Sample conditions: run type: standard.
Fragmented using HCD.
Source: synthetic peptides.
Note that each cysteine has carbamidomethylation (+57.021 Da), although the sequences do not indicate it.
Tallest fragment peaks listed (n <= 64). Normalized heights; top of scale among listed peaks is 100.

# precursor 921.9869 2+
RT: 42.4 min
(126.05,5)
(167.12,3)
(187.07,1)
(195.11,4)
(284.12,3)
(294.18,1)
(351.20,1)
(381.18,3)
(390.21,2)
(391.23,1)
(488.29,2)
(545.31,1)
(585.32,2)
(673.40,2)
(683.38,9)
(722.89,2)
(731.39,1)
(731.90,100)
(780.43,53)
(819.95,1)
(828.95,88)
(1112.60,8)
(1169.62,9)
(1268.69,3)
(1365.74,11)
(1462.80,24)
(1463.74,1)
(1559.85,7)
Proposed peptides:
#1 GEPPPPVGPGEGVGLLGTGR: very likely
Mods: none
Formula: C81H131N23O26
Mass error: -2.3 ppm
Bond coverage: 9 of 19
Assignments: 390.21 -> y4, 673.40 -> y7, 1112.60 -> y12, 1169.62 -> y13, 585.32 -> y13^2, 1268.69 -> y14, 1365.74 -> y15, 683.38 -> y15^2, 1462.80 -> y16, 731.90 -> y16^2, 1559.85 -> y17, 780.43 -> y17^2, 828.95 -> y18^2, 187.07 -> b2, 284.12 -> b3, 381.18 -> b4, 722.89 -> y16-H2O^2, 819.95 -> y18-H2O^2, 167.12 -> PP-CO internal, 195.11 -> PP internal, 294.18 -> PPV internal, 351.20 -> PPVG internal, 391.23 -> PPPV internal, 488.29 -> PPPPV internal, 545.31 -> PPPPVG internal